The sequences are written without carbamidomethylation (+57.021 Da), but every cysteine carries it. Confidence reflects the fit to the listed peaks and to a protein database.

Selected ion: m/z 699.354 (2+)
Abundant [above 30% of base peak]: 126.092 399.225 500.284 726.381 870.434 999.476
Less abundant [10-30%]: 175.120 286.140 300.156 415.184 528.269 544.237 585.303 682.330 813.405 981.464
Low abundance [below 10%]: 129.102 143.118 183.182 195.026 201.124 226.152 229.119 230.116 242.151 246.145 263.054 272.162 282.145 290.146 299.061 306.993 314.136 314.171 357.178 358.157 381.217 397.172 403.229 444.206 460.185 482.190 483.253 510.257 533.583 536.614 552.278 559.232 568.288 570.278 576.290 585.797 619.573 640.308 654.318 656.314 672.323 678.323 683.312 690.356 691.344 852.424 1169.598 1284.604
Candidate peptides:
  LDK[Acetyl]EGSPEPLDR | strong, 90%
  [Acetyl]-LDKEGSPEPLDR | very weak, 10%
Localization is not certain.
Mods: acetylation on K3; Theoretical neutral mass: 1396.6834 Da; Protein match: Leukocyte immunoglobulin-like receptor subfamily A member 6 (LILRA6, Q6PI73); Position in protein: 60-71; Species: Homo sapiens; Neutral mass: 1396.693 Da; Order not shown by the fragments: P7-E8
Explained peaks (best match): 175.12 (y1) | 290.15 (y2) | 403.23 (y3) | 500.28 (y4) | 726.38 (y6) | 813.41 (y7) | 870.43 (y8) | 999.48 (y9) | 1284.60 (y11) | 229.12 (b2) | 399.23 (b3) | 528.27 (b4) | 672.32 (b6) | 483.25 (y4-NH3) | 852.42 (y8-H2O) | 981.46 (y9-H2O) | 576.29 (y10-H2O^2+) | 381.22 (b3-H2O) | 510.26 (b4-H2O) | 654.32 (b6-H2O) | 201.12 (a2) | 272.16 (internal K[Acetyl]E-CO) | 282.15 (internal K[Acetyl]E-H2O) | 286.14 (internal DK[Acetyl]) | 300.16 (internal K[Acetyl]E) | 314.14 (internal SPE) | 357.18 (internal K[Acetyl]EG) | 397.17 (internal DK[Acetyl]E-H2O) | 415.18 (internal DK[Acetyl]E) | 126.09 (immonium K(ac)-NH3) | 143.12 (immonium K(ac))

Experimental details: Species of origin: Homo sapiens. Spectra were acquired by HCD fragmentation.